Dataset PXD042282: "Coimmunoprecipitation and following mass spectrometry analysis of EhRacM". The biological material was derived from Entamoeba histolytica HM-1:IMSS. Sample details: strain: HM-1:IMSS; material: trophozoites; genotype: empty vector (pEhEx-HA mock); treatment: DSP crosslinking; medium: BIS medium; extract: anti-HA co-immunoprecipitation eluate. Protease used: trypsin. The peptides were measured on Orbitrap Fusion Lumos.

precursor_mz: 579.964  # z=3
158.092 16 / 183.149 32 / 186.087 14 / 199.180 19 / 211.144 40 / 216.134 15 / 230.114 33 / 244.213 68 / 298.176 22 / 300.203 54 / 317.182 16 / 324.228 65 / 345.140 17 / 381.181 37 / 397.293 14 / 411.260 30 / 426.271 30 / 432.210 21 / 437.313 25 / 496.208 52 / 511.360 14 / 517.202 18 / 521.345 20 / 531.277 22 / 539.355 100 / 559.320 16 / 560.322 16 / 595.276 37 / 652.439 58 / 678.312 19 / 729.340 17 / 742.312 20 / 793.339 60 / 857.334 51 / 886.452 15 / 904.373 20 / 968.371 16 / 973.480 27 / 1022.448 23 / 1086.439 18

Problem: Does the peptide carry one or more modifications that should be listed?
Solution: Yes, it bears oxidation on M10 and oxidation on M14.

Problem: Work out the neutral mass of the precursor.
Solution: 1736.870 Da, obtained as 3 × (m/z − 1.00728).

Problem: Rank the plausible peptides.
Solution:
* KSPILITQDM[Oxidation]VDSM[Oxidation]K | 99%

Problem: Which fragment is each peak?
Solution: 381.18 [y3] | 496.21 [y4] | 595.28 [y5] | 742.31 [y6] | 857.33 [y7] | 1086.44 [y9] | 216.13 [b2] | 426.27 [b4] | 539.36 [b5] | 652.44 [b6] | 317.18 [y3-CH4SO] | 432.21 [y4-CH4SO] | 531.28 [y5-CH4SO] | 678.31 [y6-CH4SO] | 793.34 [y7-CH4SO] | 968.37 [y8-NH3] | 1022.45 [y9-CH4SO] | 521.35 [b5-H2O] | 511.36 [a5] | 298.18 [SPI internal] | 324.23 [PIL internal] | 345.14 [TQD internal] | 411.26 [SPIL internal] | 437.31 [PILI internal]

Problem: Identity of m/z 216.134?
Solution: You are looking at b2 at m/z 216.134, which corresponds to the first 2 residues (KS), charge 1+.

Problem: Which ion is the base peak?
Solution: The ion at m/z 539.355 is b5, corresponding to the first 5 residues (KSPIL), charge 1+.

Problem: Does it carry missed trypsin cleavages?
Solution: The enzyme failed to cut after K1, giving a count of 1.